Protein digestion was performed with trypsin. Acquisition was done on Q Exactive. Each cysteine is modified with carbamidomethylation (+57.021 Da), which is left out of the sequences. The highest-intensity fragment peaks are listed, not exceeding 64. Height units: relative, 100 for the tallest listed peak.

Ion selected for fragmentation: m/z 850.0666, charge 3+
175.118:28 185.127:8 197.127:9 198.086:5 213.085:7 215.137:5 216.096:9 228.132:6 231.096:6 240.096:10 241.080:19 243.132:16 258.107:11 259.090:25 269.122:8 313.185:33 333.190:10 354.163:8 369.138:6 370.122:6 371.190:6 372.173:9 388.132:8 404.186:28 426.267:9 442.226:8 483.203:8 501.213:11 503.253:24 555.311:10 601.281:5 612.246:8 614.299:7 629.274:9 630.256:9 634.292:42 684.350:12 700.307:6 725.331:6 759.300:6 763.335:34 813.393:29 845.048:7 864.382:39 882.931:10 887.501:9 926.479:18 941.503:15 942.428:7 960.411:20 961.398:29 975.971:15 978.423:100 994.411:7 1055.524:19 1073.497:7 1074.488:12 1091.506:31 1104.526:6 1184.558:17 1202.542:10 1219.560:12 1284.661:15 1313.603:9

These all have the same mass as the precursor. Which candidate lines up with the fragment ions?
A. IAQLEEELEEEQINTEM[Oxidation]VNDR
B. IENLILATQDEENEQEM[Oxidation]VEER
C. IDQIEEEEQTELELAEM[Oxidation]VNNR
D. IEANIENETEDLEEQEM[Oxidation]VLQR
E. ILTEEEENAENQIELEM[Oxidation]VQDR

A = IAQLEEELEEEQINTEM[Oxidation]VNDR. Matching the b and y ions to the spectrum gives 14 for A, 2 for B, 2 for C, 2 for D and 1 for E.

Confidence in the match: 90%
Fragment ions: {"175.118": "y(1)", "404.186": "y(3)", "503.253": "y(4)", "994.411": "y(8)", "185.127": "b(2)", "313.185": "b(3)", "426.267": "b(4)", "555.311": "b(5)", "684.350": "b(6)", "813.393": "b(7)", "926.479": "b(8)", "1055.524": "b(9)", "1184.558": "b(10)", "1313.603": "b(11)", "354.163": "int LEE-H2O", "370.122": "int EEE-H2O", "371.190": "int QLE", "372.173": "int LEE", "388.132": "int EEE", "442.226": "int AQLE", "501.213": "int LEEE"}